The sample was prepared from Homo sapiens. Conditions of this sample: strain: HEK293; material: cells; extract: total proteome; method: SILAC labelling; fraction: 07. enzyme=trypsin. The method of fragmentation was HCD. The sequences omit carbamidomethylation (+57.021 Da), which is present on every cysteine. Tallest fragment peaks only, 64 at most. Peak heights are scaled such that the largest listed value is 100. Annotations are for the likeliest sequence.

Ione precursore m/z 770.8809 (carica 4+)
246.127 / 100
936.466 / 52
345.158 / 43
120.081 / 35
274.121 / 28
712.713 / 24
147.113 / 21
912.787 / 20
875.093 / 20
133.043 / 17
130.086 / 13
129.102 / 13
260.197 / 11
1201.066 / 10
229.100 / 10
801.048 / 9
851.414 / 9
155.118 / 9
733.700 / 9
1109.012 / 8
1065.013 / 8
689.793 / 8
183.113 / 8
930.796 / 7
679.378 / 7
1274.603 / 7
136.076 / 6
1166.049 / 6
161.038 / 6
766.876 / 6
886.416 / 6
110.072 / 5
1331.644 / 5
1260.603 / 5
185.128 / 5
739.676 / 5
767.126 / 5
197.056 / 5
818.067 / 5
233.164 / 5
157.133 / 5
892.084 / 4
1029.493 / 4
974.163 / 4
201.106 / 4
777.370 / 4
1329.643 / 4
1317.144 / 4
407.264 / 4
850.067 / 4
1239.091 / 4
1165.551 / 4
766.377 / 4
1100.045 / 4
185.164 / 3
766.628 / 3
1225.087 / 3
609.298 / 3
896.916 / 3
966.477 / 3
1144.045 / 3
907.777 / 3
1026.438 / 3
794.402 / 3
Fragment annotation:
147.11: y1
260.20: y2
407.26: y3
679.38: y6
794.40: y7
1100.05: y18^2
733.70: y18^3
851.41: y21^3
875.09: y22^3
912.79: y23^3
936.47: y24^3
974.16: y25^3
274.12: b2
345.16: b3
1144.05: b19^2
892.08: b23^3
129.10: y1-H2O
130.09: y1-NH3
777.37: y7-NH3
133.04: a1
246.13: a2
766.38: prec-H2O^4
766.63: prec-NH3^4
157.13: int LA-CO
185.13: int LA
110.07: immonium H
120.08: immonium F
766.88: prec-NH3^4 isotope
767.13: prec-NH3^4 2nd isotope
Assignment: CLALATHDNPLRREEMHLEDSANFIK
Probability: 90%
Close rivals: none
PTMs: only the fixed ones
Chemical formula: C131H210N40O42S2
Theoretical neutral mass: 3079.4968 Da
Precursor mass error: -0.7 ppm
Share of listed intensity explained: 68%
Backbone bonds with an ion: 11 of 25
From protein: Sarcoplasmic/endoplasmic reticulum calcium ATPase 2 (ATP2A2, P16615)
Location: 560-585
Residues the ladder does not order: T6-D8, N9-E19, S21-N23